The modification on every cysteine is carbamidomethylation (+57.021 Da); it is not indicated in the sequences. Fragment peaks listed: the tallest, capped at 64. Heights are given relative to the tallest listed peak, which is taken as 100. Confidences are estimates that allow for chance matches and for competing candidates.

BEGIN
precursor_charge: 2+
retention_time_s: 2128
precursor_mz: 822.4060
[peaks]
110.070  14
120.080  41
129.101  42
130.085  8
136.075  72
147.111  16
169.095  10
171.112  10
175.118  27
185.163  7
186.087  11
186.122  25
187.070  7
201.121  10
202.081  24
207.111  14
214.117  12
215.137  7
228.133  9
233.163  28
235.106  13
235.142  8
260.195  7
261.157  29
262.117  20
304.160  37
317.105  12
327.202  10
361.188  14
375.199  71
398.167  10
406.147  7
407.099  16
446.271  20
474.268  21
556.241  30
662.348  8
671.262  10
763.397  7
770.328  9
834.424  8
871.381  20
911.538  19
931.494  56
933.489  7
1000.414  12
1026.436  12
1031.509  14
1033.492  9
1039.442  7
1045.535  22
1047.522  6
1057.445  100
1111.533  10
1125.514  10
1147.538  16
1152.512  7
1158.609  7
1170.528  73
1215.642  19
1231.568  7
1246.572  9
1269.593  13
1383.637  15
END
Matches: {"IFNVLGETVDHDER": 0.99}
Formula: C71H110N20O25
Calculated mass: 1642.7951 Da
Precursor mass error: +1.4 ppm
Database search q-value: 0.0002
Precursor neutral mass: 1642.797 Da
Peak assignments:
  175.118 y1
  304.160 y2
  556.241 y4
  671.262 y5
  770.328 y6
  871.381 y7
  1000.414 y8
  1057.445 y9
  1170.528 y10
  1269.593 y11
  1383.637 y12
  261.157 b2
  375.199 b3
  474.268 b4
  1039.442 y9-18
  1152.512 y10-18
  233.163 a2
  446.271 a4
  171.112 internal LG
  186.122 internal NV-28
  187.070 internal GE
  201.121 internal TV
  214.117 internal NV
  262.117 internal FN
  327.202 internal NVL
  110.070 immonium H
  120.080 immonium F
Probable second peptide in the scan: NSDLGLNPATSGMVIR/2 at m/z 822.93, with b2 202.081, b3 317.105, y9 931.494, y10 1045.535, y12 1215.642

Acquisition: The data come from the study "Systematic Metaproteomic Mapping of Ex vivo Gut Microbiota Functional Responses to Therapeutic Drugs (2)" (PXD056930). The study tests how 312 therapeutic compounds affect the metaproteomes of six ex vivo cultured human gut microbiota, looking at functional redundancy and antimicrobial resistance proteins. This deposit holds two label-free runs from the drug-screen plates. Sample details: organism: human gut metagenome; material: feces (ex vivo cultured gut microbiota). The digest was prepared with trypsin. The spectra come from Orbitrap Exploris 480, and fragmentation was by HCD.